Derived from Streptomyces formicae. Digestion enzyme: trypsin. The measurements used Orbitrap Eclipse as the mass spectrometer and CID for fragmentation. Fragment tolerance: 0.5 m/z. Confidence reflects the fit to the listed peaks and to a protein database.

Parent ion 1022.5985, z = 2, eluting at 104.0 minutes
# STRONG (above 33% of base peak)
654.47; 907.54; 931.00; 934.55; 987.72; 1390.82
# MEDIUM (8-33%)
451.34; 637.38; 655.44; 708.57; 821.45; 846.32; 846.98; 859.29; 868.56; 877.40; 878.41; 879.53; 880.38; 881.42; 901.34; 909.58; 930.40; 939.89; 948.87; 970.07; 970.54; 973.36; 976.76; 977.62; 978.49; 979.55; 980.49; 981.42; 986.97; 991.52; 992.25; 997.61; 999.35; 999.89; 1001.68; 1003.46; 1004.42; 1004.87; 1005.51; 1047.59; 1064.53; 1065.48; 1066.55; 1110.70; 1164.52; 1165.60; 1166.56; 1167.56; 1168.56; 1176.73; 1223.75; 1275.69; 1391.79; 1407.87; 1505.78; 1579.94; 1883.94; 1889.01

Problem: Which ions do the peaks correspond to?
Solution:
  637.38 b3
  654.47 y6
  655.44 y6 isotope
  821.45 b5
  868.56 y8
  934.55 b6
  997.61 y9
  1047.59 b7
  1110.70 y10
  1176.73 b8
  1223.75 y11
  1275.69 b9
  1390.82 b10
  1391.79 b10 isotope
  1407.87 y13
  1579.94 y15

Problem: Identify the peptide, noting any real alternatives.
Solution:
1. [TMTpro]-C[Carbamidomethyl]TAALLLEVDPVALVR, probability 99%

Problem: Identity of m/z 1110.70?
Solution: Assignment for m/z 1110.70: y10, i.e. the last 10 residues (LEVDPVALVR), charge 1+.

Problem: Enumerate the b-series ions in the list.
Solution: b3, b5, b6, b7, b8, b9 and b10.